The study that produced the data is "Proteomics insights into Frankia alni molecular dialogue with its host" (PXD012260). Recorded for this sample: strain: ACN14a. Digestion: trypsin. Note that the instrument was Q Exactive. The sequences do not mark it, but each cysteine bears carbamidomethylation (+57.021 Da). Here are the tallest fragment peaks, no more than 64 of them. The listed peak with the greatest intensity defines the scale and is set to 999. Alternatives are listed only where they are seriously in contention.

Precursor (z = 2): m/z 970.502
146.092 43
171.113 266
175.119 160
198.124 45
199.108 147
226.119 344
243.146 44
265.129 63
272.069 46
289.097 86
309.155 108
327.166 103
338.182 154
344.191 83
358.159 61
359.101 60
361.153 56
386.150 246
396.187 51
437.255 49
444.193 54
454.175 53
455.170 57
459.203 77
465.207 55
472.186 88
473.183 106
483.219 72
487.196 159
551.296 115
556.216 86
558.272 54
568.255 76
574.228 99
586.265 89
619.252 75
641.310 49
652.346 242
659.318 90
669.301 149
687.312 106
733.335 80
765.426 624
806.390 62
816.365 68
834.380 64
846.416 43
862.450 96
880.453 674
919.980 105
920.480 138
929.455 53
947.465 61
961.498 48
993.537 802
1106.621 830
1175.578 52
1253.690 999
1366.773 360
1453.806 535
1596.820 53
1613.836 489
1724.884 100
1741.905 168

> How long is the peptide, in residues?
16 residues in total.

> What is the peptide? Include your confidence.
TPQCSLFLLDITNVYR
Confidence: 0.99
Other contenders: -

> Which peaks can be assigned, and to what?
y1 +R at 175.119, y2 +Y at 338.182, y3 +V at 437.255, y4 +N at 551.296, y5 +T at 652.346, y6 +I at 765.426, y7 +D at 880.453, y8 +L at 993.537, y9 +L at 1106.621, y10 +F at 1253.690, y11 +L at 1366.773, y12 +S at 1453.806, y13 +C at 1613.836, y14 +Q at 1741.905, y15++ +P at 919.980, b2 +TP at 199.108, b3 +Q at 327.166, b4 +C at 487.196, b5 +S at 574.228, b6 +L at 687.312, b7 +F at 834.380, b8 +L at 947.465, b10 +LD at 1175.578, y7-H2O at 862.450, y13-NH3 at 1596.820, b3-H2O at 309.155, b5-H2O at 556.216, b6-H2O at 669.301, b7-H2O at 816.365, b8-H2O at 929.455, a2 at 171.113, a4 at 459.203, a6 at 659.318, a7 at 806.390, parent-H2O++ at 961.498, int. PQ-CO at 198.124, int. PQ at 226.119, int. QC at 289.097, int. CSL at 361.153, int. PQC at 386.150, int. PQCS at 473.183, int. PQCSL at 586.265, int. PQCSLF at 733.335, y15++ iso1 at 920.480

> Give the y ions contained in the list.
y1, y2, y3, y4, y5, y6, y7, y8, y9, y10, y11, y12, y13, y14 and y15.